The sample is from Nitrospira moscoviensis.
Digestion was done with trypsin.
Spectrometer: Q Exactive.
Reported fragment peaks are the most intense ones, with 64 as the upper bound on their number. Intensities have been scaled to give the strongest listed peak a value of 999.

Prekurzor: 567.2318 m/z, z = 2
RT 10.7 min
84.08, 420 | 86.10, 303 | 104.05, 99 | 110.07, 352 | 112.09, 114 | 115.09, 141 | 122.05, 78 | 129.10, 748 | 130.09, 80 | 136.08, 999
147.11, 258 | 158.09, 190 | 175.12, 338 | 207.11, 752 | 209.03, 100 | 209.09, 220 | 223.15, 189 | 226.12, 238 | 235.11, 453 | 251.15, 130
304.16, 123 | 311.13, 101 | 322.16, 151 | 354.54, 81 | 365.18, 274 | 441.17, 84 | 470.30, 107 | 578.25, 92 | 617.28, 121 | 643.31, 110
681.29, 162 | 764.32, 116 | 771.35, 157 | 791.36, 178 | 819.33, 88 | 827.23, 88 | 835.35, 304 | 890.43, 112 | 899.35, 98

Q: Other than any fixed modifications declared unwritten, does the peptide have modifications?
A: Yes, this peptide carries oxidation on M4 and oxidation on M6.

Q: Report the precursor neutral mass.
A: Neutral mass = 2 × (m/z − 1.00728) = 1132.449 Da.

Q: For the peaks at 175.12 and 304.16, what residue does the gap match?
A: With a residue mass of 129.04, glutamate (E) matches the gap of 129.04.

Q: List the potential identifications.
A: YAAM(+15.99)TM(+15.99)EER (confidence 0.98)

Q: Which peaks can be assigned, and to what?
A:
104.05  imm(M)
112.09  imm(R-17)
136.08  imm(Y)
158.09  y1-17
175.12  y1
207.11  a2
235.11  b2
304.16  y2
441.17  y7-18^2
681.29  y5
764.32  y6-64
899.35  y7

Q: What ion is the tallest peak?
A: Ion imm(Y) is the peak at m/z 136.08: the immonium ion of tyrosine.

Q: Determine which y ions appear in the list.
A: y1, y2, y5 and y7.

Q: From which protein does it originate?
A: Uncharacterized protein (NITMOv2_0925, A0A0K2G915), residues 47 to 55.